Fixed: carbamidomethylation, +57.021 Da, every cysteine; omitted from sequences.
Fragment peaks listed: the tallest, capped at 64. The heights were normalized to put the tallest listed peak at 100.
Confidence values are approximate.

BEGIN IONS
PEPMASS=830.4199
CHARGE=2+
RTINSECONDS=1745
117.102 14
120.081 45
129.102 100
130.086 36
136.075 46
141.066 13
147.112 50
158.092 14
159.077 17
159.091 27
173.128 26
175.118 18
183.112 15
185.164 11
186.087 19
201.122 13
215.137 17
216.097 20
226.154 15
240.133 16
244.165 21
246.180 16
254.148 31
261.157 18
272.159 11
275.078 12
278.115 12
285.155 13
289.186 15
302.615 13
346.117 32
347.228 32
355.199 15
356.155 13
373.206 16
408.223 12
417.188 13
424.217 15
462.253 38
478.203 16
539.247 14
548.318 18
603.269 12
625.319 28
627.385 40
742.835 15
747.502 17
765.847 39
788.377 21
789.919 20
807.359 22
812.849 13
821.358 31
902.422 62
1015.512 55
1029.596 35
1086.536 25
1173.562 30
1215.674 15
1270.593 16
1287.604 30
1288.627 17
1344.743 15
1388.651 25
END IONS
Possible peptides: {"ASITNSAINYYDTVK": 0.99}
Modifications: none; Chemical formula: C73H114N18O26; Explained intensity: 55%; Observed mass: 1658.825 Da
Peaks accounted for: 129.10 = y1-18; 902.42 = y7; 1015.51 = y8; 147.11 = y1; 136.08 = imm. Y; 462.25 = y4; 130.09 = y1-17; 347.23 = y3; 254.15 = b3-18; 1287.60 = y11; 1173.56 = y10; 625.32 = y5; 173.13 = int SI-28; 1086.54 = y9; 1388.65 = y12; 244.17 = a3; 788.38 = y6; 216.10 = int TN; 215.14 = int IT; 159.08 = b2; 246.18 = y2; 1270.59 = y11-17; 373.21 = b4; 183.11 = int SI-18; 355.20 = b4-18; 201.12 = int SI; 141.07 = b2-18; 272.16 = b3

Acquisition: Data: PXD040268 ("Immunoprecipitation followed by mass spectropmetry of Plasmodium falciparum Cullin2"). The sample was sourced from Plasmodium falciparum 3D7. Sample details: material: asexual blood-stage parasites (saponin-isolated); genotype: PfCullin-2-cDDHA knock-in (HA-tagged); treatment: bait PfCullin-2-HA; extract: anti-HA immunoprecipitate. The proteins were cleaved with trypsin. The spectra come from Q Exactive HF, and fragmentation was by HCD.